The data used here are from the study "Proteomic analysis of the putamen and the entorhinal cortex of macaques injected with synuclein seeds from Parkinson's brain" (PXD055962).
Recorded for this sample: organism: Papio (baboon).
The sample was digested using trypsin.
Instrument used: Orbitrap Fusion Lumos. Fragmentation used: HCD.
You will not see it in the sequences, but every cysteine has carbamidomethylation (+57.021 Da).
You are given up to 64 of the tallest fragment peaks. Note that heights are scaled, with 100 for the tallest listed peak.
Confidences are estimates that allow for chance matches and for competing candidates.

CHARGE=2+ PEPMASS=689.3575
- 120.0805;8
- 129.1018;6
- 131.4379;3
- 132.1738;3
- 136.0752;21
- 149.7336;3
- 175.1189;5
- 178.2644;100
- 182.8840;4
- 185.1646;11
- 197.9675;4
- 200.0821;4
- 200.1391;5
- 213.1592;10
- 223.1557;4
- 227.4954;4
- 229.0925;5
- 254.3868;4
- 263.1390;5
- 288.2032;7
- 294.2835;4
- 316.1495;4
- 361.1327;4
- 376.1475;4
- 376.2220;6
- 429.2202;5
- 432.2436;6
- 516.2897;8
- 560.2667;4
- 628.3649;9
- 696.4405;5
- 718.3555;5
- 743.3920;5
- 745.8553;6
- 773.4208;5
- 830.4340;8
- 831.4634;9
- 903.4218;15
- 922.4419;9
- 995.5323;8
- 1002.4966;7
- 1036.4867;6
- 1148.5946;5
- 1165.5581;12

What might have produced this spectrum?
LVYVCDPVLGDK [99%]

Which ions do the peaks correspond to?
129.1018  y1-H2O
136.0752  immonium Y
185.1646  a2
213.1592  b2
376.2220  b3
432.2436  y4
628.3649  y6
743.3920  y7
903.4218  y8
1002.4966  y9
1165.5581  y10